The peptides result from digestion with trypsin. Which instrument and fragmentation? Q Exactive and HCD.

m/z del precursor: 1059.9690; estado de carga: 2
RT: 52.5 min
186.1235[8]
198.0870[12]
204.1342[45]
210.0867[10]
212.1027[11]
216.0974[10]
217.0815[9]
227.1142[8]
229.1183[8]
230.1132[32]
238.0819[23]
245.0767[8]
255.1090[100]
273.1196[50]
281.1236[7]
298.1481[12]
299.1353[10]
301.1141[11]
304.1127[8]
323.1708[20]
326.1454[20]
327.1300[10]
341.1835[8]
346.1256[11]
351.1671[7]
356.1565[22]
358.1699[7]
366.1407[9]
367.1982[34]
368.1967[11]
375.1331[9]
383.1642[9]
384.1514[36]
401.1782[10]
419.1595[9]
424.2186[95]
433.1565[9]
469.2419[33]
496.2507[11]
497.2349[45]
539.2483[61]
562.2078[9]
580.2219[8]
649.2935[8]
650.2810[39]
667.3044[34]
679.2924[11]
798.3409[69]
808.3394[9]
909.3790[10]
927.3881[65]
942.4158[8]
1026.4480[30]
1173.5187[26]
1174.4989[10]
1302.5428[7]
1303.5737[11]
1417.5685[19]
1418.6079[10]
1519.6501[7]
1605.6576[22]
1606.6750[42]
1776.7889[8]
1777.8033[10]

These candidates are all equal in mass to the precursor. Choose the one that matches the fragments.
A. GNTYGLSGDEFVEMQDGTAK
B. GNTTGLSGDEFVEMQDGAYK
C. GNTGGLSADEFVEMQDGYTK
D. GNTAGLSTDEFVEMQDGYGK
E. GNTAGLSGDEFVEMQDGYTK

Answer D: GNTAGLSTDEFVEMQDGYGK.

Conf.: 99%
Matched peaks: 255.1090 = b3-H2O, 424.2186 = y4, 798.3409 = y7, 927.3881 = y8, 539.2483 = y5, 273.1196 = b3, 497.2349 = b6-NH3, 204.1342 = y2, 650.2810 = y6-NH3, 384.1514 = b5-NH3, 367.1982 = y3, 667.3044 = y6, 230.1132 = internal TAG, 1026.4480 = y9, 1173.5187 = y10, 1605.6576 = y14, 326.1454 = b4-H2O, 1417.5685 = y12, 198.0870 = internal NT-H2O, 346.1256 = internal TDE, 496.2507 = b6-H2O, 212.1027 = internal TAG-H2O, 301.1141 = internal QDG, 1303.5737 = b13-H2O, 327.1300 = b4-NH3, 216.0974 = internal NT, 401.1782 = b5, 909.3790 = y8-H2O, 217.0815 = internal TD, 383.1642 = b5-H2O, 433.1565 = internal STDE, 375.1331 = internal MQD, 649.2935 = y6-H2O, 245.0767 = internal DE, 229.1183 = internal VE, 304.1127 = internal STD, 186.1235 = y2-H2O, 1302.5428 = y11